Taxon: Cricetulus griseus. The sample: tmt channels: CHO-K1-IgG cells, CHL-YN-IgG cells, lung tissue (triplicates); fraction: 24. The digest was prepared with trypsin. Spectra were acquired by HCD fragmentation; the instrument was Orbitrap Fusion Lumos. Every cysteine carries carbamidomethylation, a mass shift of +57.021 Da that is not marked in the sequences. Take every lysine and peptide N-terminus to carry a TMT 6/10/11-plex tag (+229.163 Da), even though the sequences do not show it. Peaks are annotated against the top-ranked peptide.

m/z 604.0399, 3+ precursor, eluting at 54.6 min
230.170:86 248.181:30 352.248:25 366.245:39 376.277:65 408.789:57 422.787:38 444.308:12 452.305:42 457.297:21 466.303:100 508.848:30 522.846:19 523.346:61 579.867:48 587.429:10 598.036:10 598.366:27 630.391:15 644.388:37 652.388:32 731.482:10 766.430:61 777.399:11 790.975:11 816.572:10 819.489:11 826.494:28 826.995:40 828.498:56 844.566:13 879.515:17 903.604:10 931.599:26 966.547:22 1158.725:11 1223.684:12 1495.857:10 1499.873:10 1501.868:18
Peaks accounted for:
- y1 +K, 376.277
- y2 +F, 523.346
- y3 +E, 652.388
- y4 +N, 766.430
- y5 +I, 879.515
- y6 +S, 966.547
- y9 +GSL, 1223.684
- b1 +K, 587.429
- b3 +GS, 731.482
- b3++, 366.245
- b4 +L, 844.566
- b4++, 422.787
- b5 +S, 931.599
- b5++, 466.303
- b6++ +I, 522.846
- b7 +N, 1158.725
- b7++, 579.867
- b8++ +E, 644.388
- b5-H2O++, 457.297
- a4, 816.572
- a5, 903.604
- parent-H2O+++, 598.036
- parent-NH3+++, 598.366
- whole tag, 230.170
Proposed peptides:
  KGSLSINEFK (confidence 99%)
Formula: C74[13C]12H143N16[15N]3O22; Calculated monoisotopic mass: 1809.0969 Da; Precursor error: +0.6 ppm; Matched intensity: 66%; Bonds covered: 8 of 9; Measured neutral mass: 1809.098 Da; Stretches of unproven order: G2-S3